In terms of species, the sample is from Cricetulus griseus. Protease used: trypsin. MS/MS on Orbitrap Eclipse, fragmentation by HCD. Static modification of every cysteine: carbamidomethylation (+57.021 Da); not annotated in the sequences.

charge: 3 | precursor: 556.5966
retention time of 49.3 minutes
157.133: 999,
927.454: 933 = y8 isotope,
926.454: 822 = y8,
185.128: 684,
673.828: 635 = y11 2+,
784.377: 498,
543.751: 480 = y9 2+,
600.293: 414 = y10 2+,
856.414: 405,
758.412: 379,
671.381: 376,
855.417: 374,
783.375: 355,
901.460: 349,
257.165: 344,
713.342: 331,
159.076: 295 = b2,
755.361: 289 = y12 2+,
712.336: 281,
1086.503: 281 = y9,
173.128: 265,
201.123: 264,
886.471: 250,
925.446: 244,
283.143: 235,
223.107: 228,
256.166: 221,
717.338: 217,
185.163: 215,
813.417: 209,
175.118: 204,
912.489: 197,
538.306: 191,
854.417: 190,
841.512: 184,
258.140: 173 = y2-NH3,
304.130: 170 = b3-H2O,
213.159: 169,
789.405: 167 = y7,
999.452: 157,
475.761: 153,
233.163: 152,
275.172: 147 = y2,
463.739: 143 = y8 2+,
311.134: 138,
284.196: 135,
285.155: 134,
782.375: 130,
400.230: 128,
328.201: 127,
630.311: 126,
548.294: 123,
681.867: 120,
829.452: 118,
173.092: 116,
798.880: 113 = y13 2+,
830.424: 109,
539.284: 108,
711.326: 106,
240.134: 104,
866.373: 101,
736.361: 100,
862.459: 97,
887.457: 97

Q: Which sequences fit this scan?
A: ASYFICHDQGTIQK (prob. 99%)
Likely interfering peptide: GGLGASPLQSAR/2 at m/z 557.30, with 175.118: y1, 285.155: b4, 671.381: y6, 758.412: y7, 829.452: y8, 886.471: y9